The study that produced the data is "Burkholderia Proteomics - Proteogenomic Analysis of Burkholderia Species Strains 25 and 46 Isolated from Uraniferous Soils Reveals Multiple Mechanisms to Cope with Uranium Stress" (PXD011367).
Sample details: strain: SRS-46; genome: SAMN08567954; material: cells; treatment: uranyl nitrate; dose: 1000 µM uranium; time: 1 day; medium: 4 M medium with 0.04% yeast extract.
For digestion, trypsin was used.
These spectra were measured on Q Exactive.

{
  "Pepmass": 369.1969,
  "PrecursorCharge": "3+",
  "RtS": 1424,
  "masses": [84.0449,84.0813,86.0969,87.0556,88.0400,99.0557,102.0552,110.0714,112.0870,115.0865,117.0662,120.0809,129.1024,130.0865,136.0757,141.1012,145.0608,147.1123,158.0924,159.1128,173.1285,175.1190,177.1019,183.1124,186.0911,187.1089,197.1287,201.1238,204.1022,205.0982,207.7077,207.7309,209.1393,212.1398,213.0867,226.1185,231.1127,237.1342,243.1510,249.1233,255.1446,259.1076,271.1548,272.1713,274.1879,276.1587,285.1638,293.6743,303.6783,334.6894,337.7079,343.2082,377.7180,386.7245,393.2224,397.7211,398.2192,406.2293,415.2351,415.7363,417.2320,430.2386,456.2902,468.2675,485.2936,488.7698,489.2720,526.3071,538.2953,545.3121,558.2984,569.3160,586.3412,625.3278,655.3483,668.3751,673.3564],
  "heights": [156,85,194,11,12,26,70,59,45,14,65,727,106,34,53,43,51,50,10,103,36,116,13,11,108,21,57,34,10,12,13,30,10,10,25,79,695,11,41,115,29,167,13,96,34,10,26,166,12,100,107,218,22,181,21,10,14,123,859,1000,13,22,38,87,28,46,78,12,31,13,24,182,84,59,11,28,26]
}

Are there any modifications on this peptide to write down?
Negative.

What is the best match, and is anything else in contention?
EFGSVTGRPR
Conf.: 0.99

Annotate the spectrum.
84.0449 (imm E-H2O), 102.0552 (a1+), 112.0870 (imm R-NH3), 117.0662 (internal GS-CO), 120.0809 (imm F), 145.0608 (internal GS), 158.0924 (y1-NH3+), 159.1128 (internal SV-CO), 173.1285 (internal VT-CO), 175.1190 (y1+), 177.1019 (internal FG-CO), 183.1124 (internal VT-H2O), 187.1089 (internal SV), 201.1238 (internal VT), 205.0982 (internal FG), 243.1510 (y4++), 249.1233 (a2+), 255.1446 (y2-NH3+), 259.1076 (b2-H2O+), 272.1713 (y2+), 285.1638 (y5-NH3++), 293.6743 (y5++), 343.2082 (y6++), 377.7180 (y7-H2O++), 386.7245 (y7++), 406.2293 (y8-H2O++), 415.2351 (y8++), 468.2675 (y4-NH3+), 485.2936 (y4+), 488.7698 (y9++), 569.3160 (y5-NH3+), 586.3412 (y5+)